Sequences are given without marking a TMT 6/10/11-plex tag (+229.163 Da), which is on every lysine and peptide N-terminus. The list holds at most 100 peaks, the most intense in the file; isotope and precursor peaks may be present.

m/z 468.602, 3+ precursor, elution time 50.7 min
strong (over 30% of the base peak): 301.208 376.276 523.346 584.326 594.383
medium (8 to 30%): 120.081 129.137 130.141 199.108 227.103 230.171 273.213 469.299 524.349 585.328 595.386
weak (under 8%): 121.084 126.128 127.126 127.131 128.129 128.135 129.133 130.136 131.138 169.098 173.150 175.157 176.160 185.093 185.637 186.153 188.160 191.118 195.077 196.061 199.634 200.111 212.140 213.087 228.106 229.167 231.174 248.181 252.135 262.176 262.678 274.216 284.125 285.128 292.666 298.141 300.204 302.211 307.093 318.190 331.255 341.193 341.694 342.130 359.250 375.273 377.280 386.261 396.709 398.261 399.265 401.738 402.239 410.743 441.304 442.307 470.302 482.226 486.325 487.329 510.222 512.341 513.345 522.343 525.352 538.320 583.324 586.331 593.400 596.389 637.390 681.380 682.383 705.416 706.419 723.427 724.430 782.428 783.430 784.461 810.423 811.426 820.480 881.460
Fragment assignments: y1 +K at 376.276; y2 +F at 523.346; y2++ at 262.176; y3 +A at 594.383; y4 +E at 723.427; y5 +P at 820.480; y5++ at 410.743; b1 +A at 301.208; b2 +P at 398.261; b4 +AD at 584.326; b5 +P at 681.380; b6 +E at 810.423; b7 +A at 881.460; y1-NH3 at 359.250; y4-H2O at 705.416; y5-H2O++ at 401.738; a1 at 273.213; a3 at 441.304; a6 at 782.428; internal-PA at 169.098; internal-DP-CO at 185.093; internal-PE-CO at 199.108; internal-DP at 213.087; internal-PE at 227.103; internal-PAD at 284.125; internal-PEA at 298.141; internal-DPE at 342.130; internal-PADPE at 510.222; imm(F) at 120.081; cleaved tag at 230.171; reporter at 126.128; reporter at 127.126; reporter at 127.131; reporter at 128.129; reporter at 128.135; reporter at 129.133; reporter at 129.137; reporter at 130.136; reporter at 130.141; reporter at 131.138; imm(F) M+1 at 121.084; internal-PE-CO M+1 at 200.111; internal-PE M+1 at 228.106; cleaved tag M+1 at 231.174; y2++ M+1 at 262.678; a1 M+1 at 274.216; internal-PAD M+1 at 285.128; b1 M+1 at 302.211; y1 M+1 at 377.280; b2 M+1 at 399.265; y5-H2O++ M+1 at 402.239; a3 M+1 at 442.307; y2 M+1 at 524.349; y2 M+2 at 525.352; b4 M+1 at 585.328; b4 M+2 at 586.331; y3 M+1 at 595.386; y3 M+2 at 596.389; b5 M+1 at 682.383; y4-H2O M+1 at 706.419; y4 M+1 at 724.430; a6 M+1 at 783.430; b6 M+1 at 811.426
Putative peptide: APADPEAFK - almost certain
Modified residues: only the fixed ones; Molecular formula: C59[13C]8H104N12[15N]2O18; Theoretical neutral mass: 1402.7862 Da; Matched intensity: 90%; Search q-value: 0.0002; Protein match: Glutathione S-transferase D1 (GstD1, P20432); Protein positions: 121-129; Protein's organism: Drosophila melanogaster; Precursor neutral mass: 1402.784 Da; Order not shown by the fragments: A3-D4

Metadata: Organism: Drosophila melanogaster. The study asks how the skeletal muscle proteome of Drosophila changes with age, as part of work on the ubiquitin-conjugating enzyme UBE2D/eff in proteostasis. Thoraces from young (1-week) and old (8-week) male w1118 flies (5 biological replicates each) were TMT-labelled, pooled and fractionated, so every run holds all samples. Conditions of this sample: run type: fraction series; strain: w1118; material: thorax (skeletal muscle), male; mixed conditions: age 1 week and 8 weeks; fraction: 12. Cleaved with trypsin. Mass spectrometer Orbitrap Fusion, fragmentation HCD.